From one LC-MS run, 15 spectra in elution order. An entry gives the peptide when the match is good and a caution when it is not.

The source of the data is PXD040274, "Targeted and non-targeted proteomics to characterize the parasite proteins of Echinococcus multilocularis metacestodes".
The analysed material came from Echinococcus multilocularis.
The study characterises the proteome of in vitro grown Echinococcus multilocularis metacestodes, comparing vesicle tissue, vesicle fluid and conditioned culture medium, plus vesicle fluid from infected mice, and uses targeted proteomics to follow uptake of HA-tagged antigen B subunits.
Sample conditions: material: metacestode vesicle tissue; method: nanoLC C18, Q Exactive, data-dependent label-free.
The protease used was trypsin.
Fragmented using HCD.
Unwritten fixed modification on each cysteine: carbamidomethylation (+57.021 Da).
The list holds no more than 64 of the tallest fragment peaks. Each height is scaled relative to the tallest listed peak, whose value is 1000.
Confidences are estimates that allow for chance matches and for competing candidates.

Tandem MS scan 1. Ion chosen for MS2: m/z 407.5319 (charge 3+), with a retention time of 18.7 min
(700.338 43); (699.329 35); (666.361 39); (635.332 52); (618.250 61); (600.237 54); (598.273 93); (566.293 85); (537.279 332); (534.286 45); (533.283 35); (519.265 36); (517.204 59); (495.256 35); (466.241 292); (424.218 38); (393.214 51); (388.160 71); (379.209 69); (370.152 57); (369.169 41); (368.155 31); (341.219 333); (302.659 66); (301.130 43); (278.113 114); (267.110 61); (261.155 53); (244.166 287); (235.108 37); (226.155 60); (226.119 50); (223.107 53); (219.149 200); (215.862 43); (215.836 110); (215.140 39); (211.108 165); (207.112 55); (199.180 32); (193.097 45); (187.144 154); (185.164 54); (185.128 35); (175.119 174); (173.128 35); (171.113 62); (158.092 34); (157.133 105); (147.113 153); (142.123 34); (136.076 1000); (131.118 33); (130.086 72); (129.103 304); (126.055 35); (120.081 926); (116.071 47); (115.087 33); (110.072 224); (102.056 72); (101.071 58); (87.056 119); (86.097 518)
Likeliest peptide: SYHETFNPPK as its M+1 isotope (99%)
Formula: C56H78N14O17
Species: Echinococcus multilocularis
Residues the ladder does not order: S1-H3, F6-N7
Ions assigned:
  87.06 imm. N
  102.06 imm. E
  110.07 imm. H
  120.08 imm. F
  129.10 y1-H2O
  130.09 y1-NH3
  136.08 imm. Y
  147.11 y1
  171.11 y3(2+)
  223.11 a2
  226.16 y2-H2O
  244.17 y2
  267.11 int. HE
  301.13 int. YH
  341.22 y3
  368.16 int. HET
  370.15 b3-H2O
  388.16 b3
  517.20 b4
  600.24 b5-H2O
  618.25 b5

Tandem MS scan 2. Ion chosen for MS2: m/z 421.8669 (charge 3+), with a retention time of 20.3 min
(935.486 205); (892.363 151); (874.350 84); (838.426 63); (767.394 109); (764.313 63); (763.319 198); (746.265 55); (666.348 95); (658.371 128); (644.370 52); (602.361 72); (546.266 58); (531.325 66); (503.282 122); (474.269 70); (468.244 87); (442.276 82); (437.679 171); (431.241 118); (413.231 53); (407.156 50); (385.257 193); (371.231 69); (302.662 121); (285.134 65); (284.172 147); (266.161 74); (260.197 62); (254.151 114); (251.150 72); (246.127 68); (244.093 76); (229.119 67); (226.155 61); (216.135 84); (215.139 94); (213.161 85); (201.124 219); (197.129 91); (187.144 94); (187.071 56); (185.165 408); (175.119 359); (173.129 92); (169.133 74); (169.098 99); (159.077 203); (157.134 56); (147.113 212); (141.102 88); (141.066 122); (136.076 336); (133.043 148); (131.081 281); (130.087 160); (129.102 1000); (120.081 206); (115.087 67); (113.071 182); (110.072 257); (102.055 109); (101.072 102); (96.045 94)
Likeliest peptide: GTLVEGCDFHK as its M+1 isotope (99%)
Formula: C54H83N15O18S
Species: Echinococcus multilocularis
Residues the ladder does not order: G1-T2, L3-V4, G6-C7
Ions assigned:
  102.06 imm. E
  110.07 imm. H
  120.08 imm. F
  129.10 y1-H2O
  130.09 y1-NH3
  131.08 a2
  133.04 imm. C(cam)
  141.07 b2-H2O
  147.11 y1
  159.08 b2
  254.15 b3-H2O
  266.16 y2-H2O
  284.17 y2
  371.23 b4
  413.23 y3-H2O
  431.24 y3
  437.68 y7-H2O(2+)
  546.27 y4
  763.32 y6
  874.35 y7-H2O
  892.36 y7

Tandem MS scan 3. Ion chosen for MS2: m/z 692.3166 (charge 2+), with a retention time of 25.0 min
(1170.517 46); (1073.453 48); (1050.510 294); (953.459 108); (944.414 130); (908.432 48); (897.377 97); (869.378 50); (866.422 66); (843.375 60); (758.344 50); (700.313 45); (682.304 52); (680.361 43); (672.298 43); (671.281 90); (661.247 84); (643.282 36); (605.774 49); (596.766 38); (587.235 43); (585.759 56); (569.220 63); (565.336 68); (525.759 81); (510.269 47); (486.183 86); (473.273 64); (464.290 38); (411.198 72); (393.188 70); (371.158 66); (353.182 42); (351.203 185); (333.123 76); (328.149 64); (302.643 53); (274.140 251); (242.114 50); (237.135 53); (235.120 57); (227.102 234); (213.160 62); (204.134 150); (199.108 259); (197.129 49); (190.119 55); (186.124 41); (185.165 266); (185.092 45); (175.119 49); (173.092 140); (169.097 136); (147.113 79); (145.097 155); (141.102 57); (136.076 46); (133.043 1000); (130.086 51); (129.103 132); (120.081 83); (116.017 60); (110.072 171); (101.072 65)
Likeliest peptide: TACPSGEDTIFGK as its M+1 isotope (90%)
Formula: C58H91N15O22S
Residues the ladder does not order: T1-A2, G6-E7
Ions assigned:
  120.08 imm. F
  129.10 y1-H2O
  130.09 y1-NH3
  133.04 imm. C(cam)
  145.10 a2
  147.11 y1
  173.09 b2
  186.12 y2-H2O
  204.13 y2
  242.11 int. PSG
  333.12 b3
  351.20 y3
  371.16 int. PSGE
  464.29 y4
  486.18 int. PSGED
  525.76 y10(2+)
  565.34 y5
  587.24 int. PSGEDT
  596.77 y11-H2O(2+)
  605.77 y11(2+)
  680.36 y6
  866.42 y8
  953.46 y9
  1050.51 y10

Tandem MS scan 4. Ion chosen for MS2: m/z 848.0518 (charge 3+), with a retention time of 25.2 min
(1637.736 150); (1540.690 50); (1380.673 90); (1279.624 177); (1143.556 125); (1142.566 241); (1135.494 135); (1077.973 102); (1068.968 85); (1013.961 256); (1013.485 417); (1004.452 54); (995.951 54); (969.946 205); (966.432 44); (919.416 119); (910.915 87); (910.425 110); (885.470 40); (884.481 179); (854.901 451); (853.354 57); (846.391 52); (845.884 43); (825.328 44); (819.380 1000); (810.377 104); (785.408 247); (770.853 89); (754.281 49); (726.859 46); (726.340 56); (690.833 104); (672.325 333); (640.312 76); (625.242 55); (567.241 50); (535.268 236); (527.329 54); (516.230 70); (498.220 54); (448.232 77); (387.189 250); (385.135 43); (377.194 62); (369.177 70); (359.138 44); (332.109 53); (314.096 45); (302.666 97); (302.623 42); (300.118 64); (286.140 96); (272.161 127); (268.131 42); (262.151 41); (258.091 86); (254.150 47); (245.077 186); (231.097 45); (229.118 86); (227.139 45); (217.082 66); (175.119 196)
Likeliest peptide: TGLDESTEAPCTHEEVLHSAAMR as its M+1 isotope (99%)
Formula: C103H165N31O40S2
Species: Echinococcus multilocularis
Residues the ladder does not order: T1-L3, A21-M22
Ions assigned:
  175.12 y1
  217.08 int. ES
  229.12 int. LD
  231.10 int. TE
  245.08 int. DE
  254.15 b3-H2O
  258.09 int. PC
  272.16 b3
  286.14 int. GLD
  314.10 int. DES-H2O
  332.11 int. DES
  359.14 int. PCT
  369.18 b4-H2O
  377.19 y3
  387.19 b4
  448.23 y4
  498.22 b5-H2O
  516.23 b5
  535.27 y5
  625.24 int. PCTHE
  640.31 y11(2+)
  672.33 y6
  690.83 y12(2+)
  754.28 int. PCTHEE
  770.85 y13(2+)
  785.41 y7
  810.38 y14-H2O(2+)
  819.38 y14(2+)
  845.88 y15-H2O(2+)
  846.39 y15-NH3(2+)
  854.90 y15(2+)
  884.48 y8
  910.43 y16-H2O(2+)
  910.92 y16-NH3(2+)
  919.42 y16(2+)
  969.95 y17(2+)
  1004.45 y18-H2O(2+)
  1068.97 y19-H2O(2+)
  1077.97 y19(2+)
  1135.49 y20(2+)
  1142.57 y10
  1279.62 y11
  1380.67 y12
  1540.69 y13
  1637.74 y14

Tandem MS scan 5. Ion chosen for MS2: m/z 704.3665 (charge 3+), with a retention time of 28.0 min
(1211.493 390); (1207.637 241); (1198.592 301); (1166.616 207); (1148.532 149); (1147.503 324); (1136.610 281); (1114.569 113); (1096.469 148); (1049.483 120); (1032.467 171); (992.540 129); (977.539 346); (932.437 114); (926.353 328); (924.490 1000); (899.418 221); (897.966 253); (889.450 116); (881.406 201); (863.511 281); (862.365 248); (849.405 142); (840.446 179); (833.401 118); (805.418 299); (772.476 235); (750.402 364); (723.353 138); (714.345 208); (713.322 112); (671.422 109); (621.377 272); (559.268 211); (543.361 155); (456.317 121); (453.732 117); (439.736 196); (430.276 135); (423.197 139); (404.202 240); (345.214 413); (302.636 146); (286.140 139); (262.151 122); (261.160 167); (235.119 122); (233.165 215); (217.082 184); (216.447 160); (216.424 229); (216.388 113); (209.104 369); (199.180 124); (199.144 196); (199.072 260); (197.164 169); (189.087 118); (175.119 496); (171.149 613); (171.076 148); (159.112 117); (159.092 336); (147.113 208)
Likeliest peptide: ESVDSGRPAPHNLEAVLYR as its M+1 isotope (90%)
Formula: C91H144N28O30
Species: Echinococcus multilocularis
Residues the ladder does not order: E1-S2, S5-A9, P10-H11, A15-Y18
Ions assigned:
  175.12 y1
  189.09 a2
  199.07 b2-H2O
  217.08 b2
  621.38 y5
  713.32 b7-H2O
  750.40 y6
  840.45 y15(2+)
  863.51 y7
  881.41 b9-H2O
  889.45 y16-NH3(2+)
  897.97 y16(2+)
  899.42 b9
  977.54 y8

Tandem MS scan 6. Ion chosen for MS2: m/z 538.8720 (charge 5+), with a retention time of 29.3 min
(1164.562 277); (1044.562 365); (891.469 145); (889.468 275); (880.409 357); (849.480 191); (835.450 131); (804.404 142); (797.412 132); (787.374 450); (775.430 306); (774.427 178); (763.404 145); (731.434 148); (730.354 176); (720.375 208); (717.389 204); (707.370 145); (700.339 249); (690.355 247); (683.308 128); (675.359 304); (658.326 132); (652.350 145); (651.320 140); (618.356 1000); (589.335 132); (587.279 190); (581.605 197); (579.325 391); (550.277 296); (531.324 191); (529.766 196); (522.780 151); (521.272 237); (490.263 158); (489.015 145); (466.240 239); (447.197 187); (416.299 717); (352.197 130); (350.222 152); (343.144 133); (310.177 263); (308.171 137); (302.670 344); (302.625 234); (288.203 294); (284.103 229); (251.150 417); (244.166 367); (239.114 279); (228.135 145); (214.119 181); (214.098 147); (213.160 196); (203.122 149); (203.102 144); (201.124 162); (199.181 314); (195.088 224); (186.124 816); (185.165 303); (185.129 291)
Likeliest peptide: NVIHVNGPVWNSAHSADCISDLRK as its M+1 isotope (85%)
Formula: C115H181N37O36S
Species: Echinococcus multilocularis
Residues the ladder does not order: N1-V2, I3-V9, S12-A13, S15-D17, L22-K24
Ions assigned:
  186.12 a2
  214.12 b2
  310.18 b3-NH3
  416.30 y3
  531.32 y4
  587.28 y15(3+)
  618.36 y5
  651.32 y11(2+)
  730.35 y13(2+)
  731.43 y6
  787.37 y14(2+)
  880.41 y15(2+)
  891.47 y7
  1164.56 y10

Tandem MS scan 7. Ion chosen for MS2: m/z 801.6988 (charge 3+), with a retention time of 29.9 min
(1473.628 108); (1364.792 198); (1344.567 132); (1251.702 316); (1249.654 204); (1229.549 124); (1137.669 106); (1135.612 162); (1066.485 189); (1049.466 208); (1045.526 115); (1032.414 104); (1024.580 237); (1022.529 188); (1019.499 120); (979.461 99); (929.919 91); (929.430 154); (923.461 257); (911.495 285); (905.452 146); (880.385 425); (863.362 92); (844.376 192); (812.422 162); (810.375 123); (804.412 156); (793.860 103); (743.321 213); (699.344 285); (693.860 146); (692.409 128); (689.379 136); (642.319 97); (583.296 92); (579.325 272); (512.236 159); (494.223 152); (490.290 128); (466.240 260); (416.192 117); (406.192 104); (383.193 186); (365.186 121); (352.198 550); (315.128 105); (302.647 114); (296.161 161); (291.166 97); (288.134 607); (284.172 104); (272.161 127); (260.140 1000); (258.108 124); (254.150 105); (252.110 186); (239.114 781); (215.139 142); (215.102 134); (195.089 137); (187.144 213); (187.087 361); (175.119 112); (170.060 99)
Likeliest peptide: TWQEGLTLEDYSVHCNANHK as its M+1 isotope (99%)
Formula: C103H152N30O35S
Species: Echinococcus multilocularis
Residues the ladder does not order: T1-W2, G5-L6, N16-N18, H19-K20
Ions assigned:
  254.15 int. GLT-H2O
  260.14 a2
  272.16 int. GLT
  284.17 y2
  288.13 b2
  315.13 int. QEG
  416.19 b3
  583.30 y5
  743.32 y6
  793.86 y13(2+)
  844.38 y14(2+)
  863.36 y7-NH3
  880.39 y7
  929.43 y16(2+)
  979.46 y8
  1049.47 y9-NH3
  1066.49 y9
  1229.55 y10
  1344.57 y11
  1473.63 y12

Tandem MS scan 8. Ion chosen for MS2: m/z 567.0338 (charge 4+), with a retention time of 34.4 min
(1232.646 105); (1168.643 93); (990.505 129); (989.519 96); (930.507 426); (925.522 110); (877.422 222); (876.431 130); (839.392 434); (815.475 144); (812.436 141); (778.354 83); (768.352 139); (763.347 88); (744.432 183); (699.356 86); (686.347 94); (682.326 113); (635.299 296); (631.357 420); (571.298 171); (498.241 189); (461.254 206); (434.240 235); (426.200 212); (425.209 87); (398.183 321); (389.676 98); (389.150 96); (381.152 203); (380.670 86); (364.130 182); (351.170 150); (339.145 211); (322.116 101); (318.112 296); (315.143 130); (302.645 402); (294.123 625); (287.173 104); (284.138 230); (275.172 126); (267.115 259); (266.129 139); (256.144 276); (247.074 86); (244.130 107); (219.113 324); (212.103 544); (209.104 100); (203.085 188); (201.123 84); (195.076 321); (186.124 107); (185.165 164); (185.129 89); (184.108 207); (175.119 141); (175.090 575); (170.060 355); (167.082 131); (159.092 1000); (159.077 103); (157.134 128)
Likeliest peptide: NPWPNVDAHSGVLLQHFGM[Oxidation]K as its M+2 isotope (90%)
Formula: C102H151N29O28S
Species: Echinococcus multilocularis
Residues the ladder does not order: N1-P2, P4-H9, S10-V12, G18-K20
Ions assigned:
  159.09 imm. W
  184.11 a2
  195.08 b2-NH3
  212.10 b2
  244.13 int. SGV
  287.17 y3-CH4SO
  351.17 y3
  381.15 b3-NH3
  398.18 b3
  426.20 int. PNVD
  434.24 y4-CH4SO
  498.24 y4
  571.30 y5-CH4SO
  635.30 y5
  699.36 y6-CH4SO
  763.35 y6
  812.44 y7-CH4SO
  876.43 y7
  925.52 y8-CH4SO
  989.52 y8
  1168.64 y11-CH4SO
  1232.65 y11

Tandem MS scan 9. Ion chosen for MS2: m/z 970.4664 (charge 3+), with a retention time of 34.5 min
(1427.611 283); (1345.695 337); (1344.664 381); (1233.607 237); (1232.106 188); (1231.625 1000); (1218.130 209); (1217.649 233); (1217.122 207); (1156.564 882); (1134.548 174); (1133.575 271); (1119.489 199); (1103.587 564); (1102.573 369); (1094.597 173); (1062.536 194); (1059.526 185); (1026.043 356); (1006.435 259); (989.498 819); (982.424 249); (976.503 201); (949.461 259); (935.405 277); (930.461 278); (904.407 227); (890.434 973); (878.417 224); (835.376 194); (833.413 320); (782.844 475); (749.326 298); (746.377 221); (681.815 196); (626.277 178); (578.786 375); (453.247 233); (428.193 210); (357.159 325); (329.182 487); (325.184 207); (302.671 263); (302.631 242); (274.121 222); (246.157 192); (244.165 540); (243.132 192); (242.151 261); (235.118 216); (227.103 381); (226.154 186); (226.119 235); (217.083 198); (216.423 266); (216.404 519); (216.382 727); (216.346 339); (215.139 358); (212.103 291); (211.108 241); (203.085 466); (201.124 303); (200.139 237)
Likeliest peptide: MAATAPLHEDNEFHIELVGSSAVNEAR as its M+1 isotope (90%)
Formula: C124H194N36O43S
Species: Echinococcus multilocularis
Residues the ladder does not order: M1-A2, T4-A5, P6-F13, S21-E25, A26-R27
Ions assigned:
  203.09 b2
  246.16 y2
  274.12 b3
  357.16 b4-H2O
  428.19 b5-H2O
  746.38 y7
  782.84 b14(2+)
  833.41 y8
  890.43 y9
  989.50 y10
  1102.57 y11
  1231.63 y12
  1232.11 y22(2+)
  1344.66 y25-H2O(2+)
  1427.61 b13

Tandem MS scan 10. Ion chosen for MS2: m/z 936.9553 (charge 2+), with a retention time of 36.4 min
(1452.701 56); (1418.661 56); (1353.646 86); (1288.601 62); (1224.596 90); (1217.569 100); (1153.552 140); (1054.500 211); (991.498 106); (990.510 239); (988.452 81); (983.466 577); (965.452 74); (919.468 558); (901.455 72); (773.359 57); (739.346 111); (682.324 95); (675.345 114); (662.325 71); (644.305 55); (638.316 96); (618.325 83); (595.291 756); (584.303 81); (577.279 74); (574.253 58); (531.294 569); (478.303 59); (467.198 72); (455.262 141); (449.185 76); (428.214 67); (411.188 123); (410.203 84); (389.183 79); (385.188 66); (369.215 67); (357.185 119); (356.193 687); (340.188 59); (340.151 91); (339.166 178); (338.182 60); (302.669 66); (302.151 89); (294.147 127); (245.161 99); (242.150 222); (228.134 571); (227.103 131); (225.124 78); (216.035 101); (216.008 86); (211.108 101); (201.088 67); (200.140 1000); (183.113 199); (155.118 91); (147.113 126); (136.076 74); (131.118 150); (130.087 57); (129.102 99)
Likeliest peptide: NIQVEAYAPFGSPGFM[Oxidation]K as its M+1 isotope (99%)
Formula: C86H126N20O25S
Species: Echinococcus multilocularis
Residues the ladder does not order: N1-I2, P9-F10, P13-F15
Ions assigned:
  129.10 y1-H2O
  130.09 y1-NH3
  136.08 imm. Y
  147.11 y1
  200.14 a2
  201.09 int. EA
  211.11 b2-NH3
  228.13 b2
  242.15 int. IQ
  294.15 y2
  302.15 int. PFG
  338.18 b3-H2O
  339.17 b3-NH3
  356.19 b3
  389.18 int. PFGS
  428.21 int. QVEA
  449.19 int. PGFM[Oxidation]
  455.26 b4
  531.29 y5-CH4SO
  584.30 b5
  595.29 y5
  618.33 y6-CH4SO
  638.32 b6-NH3
  675.35 y7-CH4SO
  682.32 y6
  739.35 y7
  919.47 y9-CH4SO
  965.45 y9-H2O
  983.47 y9
  990.51 y10-CH4SO
  1054.50 y10
  1217.57 y11
  1288.60 y12
  1353.65 y13-CH4SO

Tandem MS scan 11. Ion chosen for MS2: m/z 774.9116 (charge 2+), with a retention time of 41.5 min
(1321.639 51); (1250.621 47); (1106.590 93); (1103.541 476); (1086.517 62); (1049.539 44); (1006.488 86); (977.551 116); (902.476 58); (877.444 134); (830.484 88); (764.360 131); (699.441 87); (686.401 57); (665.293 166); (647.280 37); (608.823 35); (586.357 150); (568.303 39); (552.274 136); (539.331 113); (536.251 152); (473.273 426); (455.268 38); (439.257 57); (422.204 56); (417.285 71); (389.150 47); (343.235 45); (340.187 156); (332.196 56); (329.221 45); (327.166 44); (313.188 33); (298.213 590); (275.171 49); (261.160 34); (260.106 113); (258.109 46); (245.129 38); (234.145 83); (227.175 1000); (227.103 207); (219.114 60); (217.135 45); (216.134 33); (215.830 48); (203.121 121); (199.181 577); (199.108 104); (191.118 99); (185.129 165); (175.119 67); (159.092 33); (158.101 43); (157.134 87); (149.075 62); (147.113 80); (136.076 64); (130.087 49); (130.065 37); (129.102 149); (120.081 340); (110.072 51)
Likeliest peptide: LLAFPELVENGMSK as its M+1 isotope (99%)
Formula: C70H114N16O21S
Species: Echinococcus multilocularis
Residues the ladder does not order: G11-M12
Ions assigned:
  120.08 imm. F
  129.10 y1-H2O
  130.09 y1-NH3
  147.11 y1
  157.13 int. LA-CO
  185.13 int. LA
  191.12 int. AF-CO
  199.11 int. PE-CO
  199.18 a2
  216.13 y2-H2O
  217.14 int. FP-CO
  219.11 int. AF
  227.10 int. PE
  227.18 b2
  234.15 y2
  245.13 int. FP
  298.21 b3
  332.20 int. LAF
  340.19 int. PEL
  422.20 y4
  439.26 int. PELV
  536.25 y5
  552.27 y10(2+)
  647.28 y6-H2O
  665.29 y6
  764.36 y7
  877.44 y8
  1006.49 y9
  1086.52 y10-NH3
  1103.54 y10
  1321.64 y12

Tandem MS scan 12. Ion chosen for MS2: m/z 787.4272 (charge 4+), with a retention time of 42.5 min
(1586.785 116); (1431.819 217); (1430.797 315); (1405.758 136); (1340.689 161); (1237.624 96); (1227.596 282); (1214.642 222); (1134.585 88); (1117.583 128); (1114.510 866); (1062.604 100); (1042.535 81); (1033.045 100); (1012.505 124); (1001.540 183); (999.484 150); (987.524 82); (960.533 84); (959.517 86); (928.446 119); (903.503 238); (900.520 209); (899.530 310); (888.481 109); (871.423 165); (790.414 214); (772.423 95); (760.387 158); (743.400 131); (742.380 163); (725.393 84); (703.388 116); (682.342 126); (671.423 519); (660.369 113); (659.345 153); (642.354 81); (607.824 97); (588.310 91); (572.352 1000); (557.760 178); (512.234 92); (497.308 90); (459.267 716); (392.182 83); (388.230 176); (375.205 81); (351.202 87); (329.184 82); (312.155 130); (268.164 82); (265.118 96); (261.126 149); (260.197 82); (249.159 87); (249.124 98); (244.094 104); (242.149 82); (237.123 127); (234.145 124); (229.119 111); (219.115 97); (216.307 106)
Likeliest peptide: TAIRDANEGADIIM[Oxidation]VKPGITYLDVIANVR as its M+2 isotope (99%)
Formula: C137H230N38O44S
Species: Echinococcus multilocularis
Residues the ladder does not order: T1-N7, M14-V15, P17-T20, L22-D23, N27-R29
Ions assigned:
  229.12 int. DI
  237.12 int. TY-CO
  244.09 int. NE
  261.13 int. IM[Oxidation]
  265.12 int. TY
  268.16 b3-H2O
  375.21 int. M[Oxidation]VK
  388.23 y3
  392.18 int. YLD
  459.27 y4
  557.76 b11(2+)
  572.35 y5
  671.42 y6
  742.38 b7
  871.42 b8
  899.53 y8
  928.45 b9
  999.48 b10
  1033.05 b20-H2O(2+)
  1062.60 y9
  1114.51 b11
  1227.60 b12
  1237.62 b23(2+)
  1340.69 b13
  1430.80 y13
  1586.79 b15

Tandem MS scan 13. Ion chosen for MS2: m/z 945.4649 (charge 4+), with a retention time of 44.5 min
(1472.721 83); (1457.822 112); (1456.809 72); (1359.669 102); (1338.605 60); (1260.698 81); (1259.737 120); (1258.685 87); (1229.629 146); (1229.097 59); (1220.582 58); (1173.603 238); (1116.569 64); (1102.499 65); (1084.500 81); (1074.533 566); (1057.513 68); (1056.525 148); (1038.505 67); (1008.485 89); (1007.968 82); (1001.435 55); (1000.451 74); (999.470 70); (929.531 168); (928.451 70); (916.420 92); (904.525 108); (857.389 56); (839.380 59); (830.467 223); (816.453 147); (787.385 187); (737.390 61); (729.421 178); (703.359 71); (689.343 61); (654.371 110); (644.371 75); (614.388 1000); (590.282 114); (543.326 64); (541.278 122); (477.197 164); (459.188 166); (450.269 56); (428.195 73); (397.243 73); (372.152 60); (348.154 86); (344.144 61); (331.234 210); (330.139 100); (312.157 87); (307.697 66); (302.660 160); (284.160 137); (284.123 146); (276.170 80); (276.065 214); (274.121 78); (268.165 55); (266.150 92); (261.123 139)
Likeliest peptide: KFPGICIIGEEDLGNNEQPYSELVEDTDPSVLAK as its M+2 isotope (55%); alternatively KFPGICIIGEEDLGNN[Deamidated]EQPYSELVEDTDPSVLAK as its M+1 isotope (15%); alternatively KFPGICIIGEEDLGN[Deamidated]NEQPYSELVEDTDPSVLAK as its M+1 isotope (15%)
Deamidation and a 13C precursor both add about 1 Da.
Species: Echinococcus multilocularis
Ions assigned, taking the likeliest candidate:
  261.12 int. PY
  266.15 int. PSV-H2O
  268.17 int. PGI
  274.12 int. IC
  276.17 b2
  284.16 int. PSV
  307.70 y6(2+)
  331.23 y3
  344.14 int. VED
  348.15 int. PYS
  372.15 int. NEQ
  397.24 int. PSVL
  428.20 int. PGIC
  477.20 int. PYSE
  541.28 int. PGICI
  543.33 b5
  590.28 int. PYSEL
  614.39 y6
  703.36 b6
  729.42 y7
  816.45 b7
  830.47 y8
  928.45 y9-NH3
  929.53 b8
  999.47 b18-NH3(2+)
  1007.97 b18(2+)
  1056.53 b19(2+)
  1057.51 y10-NH3
  1074.53 y10
  1173.60 y11
  1359.67 b12
  1472.72 b13

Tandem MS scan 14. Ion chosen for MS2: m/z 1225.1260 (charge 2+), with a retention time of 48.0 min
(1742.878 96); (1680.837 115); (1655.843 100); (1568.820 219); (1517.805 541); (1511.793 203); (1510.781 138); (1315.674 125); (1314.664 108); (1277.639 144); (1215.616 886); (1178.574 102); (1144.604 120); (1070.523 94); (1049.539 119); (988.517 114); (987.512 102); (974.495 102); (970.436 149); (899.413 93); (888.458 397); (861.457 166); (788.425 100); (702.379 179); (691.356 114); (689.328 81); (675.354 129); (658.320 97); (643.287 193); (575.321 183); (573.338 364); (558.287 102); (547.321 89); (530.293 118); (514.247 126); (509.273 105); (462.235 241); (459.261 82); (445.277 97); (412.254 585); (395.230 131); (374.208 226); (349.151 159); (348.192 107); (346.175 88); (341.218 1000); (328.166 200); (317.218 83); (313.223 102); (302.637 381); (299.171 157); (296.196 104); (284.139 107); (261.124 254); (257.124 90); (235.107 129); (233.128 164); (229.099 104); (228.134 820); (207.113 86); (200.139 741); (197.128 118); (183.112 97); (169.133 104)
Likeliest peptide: NLIAYMSSGPVVPMVWEGAQAVK as its M+2 isotope (99%)
Formula: C111H175N27O31S2
Species: Echinococcus multilocularis
Residues the ladder does not order: N1-L2, M6-V12, P13-M14, G18-A19, A21-K23
Ions assigned:
  169.13 int. PV-CO
  197.13 int. PV
  200.14 a2
  207.11 int. AY-CO
  228.13 b2
  229.10 int. PM
  235.11 int. AY
  257.12 int. GAQ
  296.20 int. PVV
  299.17 int. QAV
  313.22 a3
  317.22 y3
  328.17 int. VPM
  341.22 b3
  348.19 int. IAY
  395.23 b4-NH3
  412.25 b4
  445.28 y4
  514.25 int. PMVW
  547.32 a5
  558.29 b5-NH3
  573.34 y6
  575.32 b5
  643.29 int. PMVWE
  689.33 b6-NH3
  702.38 y7
  888.46 y8
  987.51 y9
  988.52 y9 isotope
  1215.62 y11

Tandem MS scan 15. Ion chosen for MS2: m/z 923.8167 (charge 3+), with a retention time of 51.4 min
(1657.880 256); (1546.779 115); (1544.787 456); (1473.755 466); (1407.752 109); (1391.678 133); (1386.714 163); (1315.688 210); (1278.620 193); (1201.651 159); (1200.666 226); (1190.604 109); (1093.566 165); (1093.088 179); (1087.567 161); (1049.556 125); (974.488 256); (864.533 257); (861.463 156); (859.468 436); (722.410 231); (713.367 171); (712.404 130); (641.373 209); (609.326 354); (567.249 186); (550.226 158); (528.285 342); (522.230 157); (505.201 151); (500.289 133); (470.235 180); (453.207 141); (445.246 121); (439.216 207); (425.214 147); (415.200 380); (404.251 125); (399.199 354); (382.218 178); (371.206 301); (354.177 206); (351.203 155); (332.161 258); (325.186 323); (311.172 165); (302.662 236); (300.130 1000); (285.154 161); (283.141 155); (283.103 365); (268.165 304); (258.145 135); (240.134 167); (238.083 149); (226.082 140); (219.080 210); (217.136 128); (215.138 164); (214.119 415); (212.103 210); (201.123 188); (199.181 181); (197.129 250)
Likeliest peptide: GQNVANPVAM[Oxidation]LLASADLLDHLGLYEK as its M+1 isotope (98%)
Formula: C122H198N32O39S
Species: Echinococcus multilocularis
Residues the ladder does not order: G1-N3, P7-L11, G22-L23, Y24-K26
Ions assigned:
  197.13 int. PV
  212.10 int. NP
  214.12 int. NV
  219.08 int. AM[Oxidation]
  258.15 y2-H2O
  268.17 int. PVA
  283.10 b3-NH3
  283.14 int. ANP
  285.15 int. NVA
  300.13 b3
  311.17 int. NPV
  332.16 int. AM[Oxidation]L
  371.21 a4
  399.20 b4
  415.20 int. PVAM[Oxidation]
  439.22 y3
  445.25 int. AM[Oxidation]LL
  453.21 b5-NH3
  470.24 b5
  528.29 int. PVAM[Oxidation]L
  567.25 b6-NH3
  609.33 y5
  722.41 y6
  859.47 y7
  974.49 y8
  1087.57 y9
  1093.09 y20(2+)
  1093.57 b11-H2O
  1200.67 y10
  1315.69 y11
  1386.71 y12
  1473.76 y13
  1544.79 y14
  1657.88 y15